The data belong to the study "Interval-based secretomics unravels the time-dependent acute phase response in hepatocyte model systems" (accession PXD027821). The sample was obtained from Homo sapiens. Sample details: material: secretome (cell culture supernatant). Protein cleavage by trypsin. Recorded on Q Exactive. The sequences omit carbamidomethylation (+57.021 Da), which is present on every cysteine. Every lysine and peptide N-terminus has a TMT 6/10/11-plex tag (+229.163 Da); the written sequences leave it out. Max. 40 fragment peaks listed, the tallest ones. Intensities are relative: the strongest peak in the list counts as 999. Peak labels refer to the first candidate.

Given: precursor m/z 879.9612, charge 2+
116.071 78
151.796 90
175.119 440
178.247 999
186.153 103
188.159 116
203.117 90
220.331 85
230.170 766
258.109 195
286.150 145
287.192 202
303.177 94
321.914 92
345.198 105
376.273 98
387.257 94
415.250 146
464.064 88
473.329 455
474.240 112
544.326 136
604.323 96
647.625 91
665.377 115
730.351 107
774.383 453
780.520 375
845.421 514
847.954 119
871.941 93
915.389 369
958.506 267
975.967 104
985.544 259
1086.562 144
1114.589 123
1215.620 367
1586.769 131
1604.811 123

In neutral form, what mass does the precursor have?
A neutral mass of 1757.908 Da follows from (m/z − 1.00728) × 2.

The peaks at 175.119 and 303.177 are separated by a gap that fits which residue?
The spacing comes out at 128.058. That corresponds to glutamine (Q), residue mass 128.059.

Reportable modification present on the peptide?
No modification to report.

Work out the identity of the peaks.
y1 at 175.119; y2 at 303.177; y4 at 544.326; y8 at 985.544; y9 at 1114.589; b1 at 287.192; b2 at 415.250; b5 at 774.383; b6 at 845.421; b7 at 958.506; b8 at 1086.562; y2-NH3 at 286.150; a2 at 387.257; whole tag at 230.170

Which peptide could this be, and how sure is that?
GQETEALQEQLQR, firm, 99%

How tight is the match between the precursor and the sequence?
The theoretical value, m/z 879.9628, yields a relative error of -1.8 ppm.

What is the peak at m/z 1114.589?
m/z 1114.589 corresponds to y9, i.e. the last 9 residues (EALQEQLQR), charge 1+.

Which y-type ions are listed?
y1, y2, y4, y8 and y9.

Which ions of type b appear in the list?
b1, b2, b5, b6, b7 and b8.